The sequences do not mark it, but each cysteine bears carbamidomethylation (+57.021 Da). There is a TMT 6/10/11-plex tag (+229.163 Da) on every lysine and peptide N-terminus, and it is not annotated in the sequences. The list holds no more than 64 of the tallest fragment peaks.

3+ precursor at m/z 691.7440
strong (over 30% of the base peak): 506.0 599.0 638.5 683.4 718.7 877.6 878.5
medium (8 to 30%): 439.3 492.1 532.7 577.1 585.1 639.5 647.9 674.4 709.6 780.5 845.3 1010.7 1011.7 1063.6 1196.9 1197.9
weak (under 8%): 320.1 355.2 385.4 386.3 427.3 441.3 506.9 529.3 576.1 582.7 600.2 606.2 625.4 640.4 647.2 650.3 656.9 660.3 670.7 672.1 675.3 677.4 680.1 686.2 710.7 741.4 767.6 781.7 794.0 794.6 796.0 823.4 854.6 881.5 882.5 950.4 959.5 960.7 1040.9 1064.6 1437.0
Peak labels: 385.4: y3 +PLR, 638.5: y6 +PGV, 709.6: y7 +A, 780.5: y8 +A, 877.6: y9 +P, 439.3: y9^2+, 1063.6: y10 +W, 532.7: y10^2+, 1010.7: b7, 506.0: b7^2+, 1196.9: b8 +W, 599.0: b8^2+, 683.4: b10^2+ +PA, 718.7: b11^2+ +A, 845.3: b14^2+ +PGV, 639.5: y6 isotope, 710.7: y7 isotope, 781.7: y8 isotope, 878.5: y9 isotope, 1064.6: y10 isotope, 1197.9: b8 isotope
Interpretation: RPLATIEWPAAPGVPLR (confidence 0.99)
Molecular formula: C94[13C]4H158N25[15N]O23; Error: +0.2 ppm; Share of listed intensity explained: 71%; Bond coverage: 6 of 16; Protein: F-box domain-containing protein (PAPYR_2923, A0ABQ8UVB5); Species: Paratrimastix pyriformis; Residues the ladder does not order: R1-E7, P12-V14, P15-R17

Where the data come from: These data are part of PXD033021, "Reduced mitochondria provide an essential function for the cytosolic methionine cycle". The sample originates from Paratrimastix pyriformis. Sample conditions: material: cells; tmt channels: differential centrifugation subcellular fractions (LOPIT). Digestion of the proteins employed trypsin. The fragmentation method was CID, and the measurements were made on Orbitrap Fusion. Fragments were measured at unit resolution, so match them within 0.5 m/z.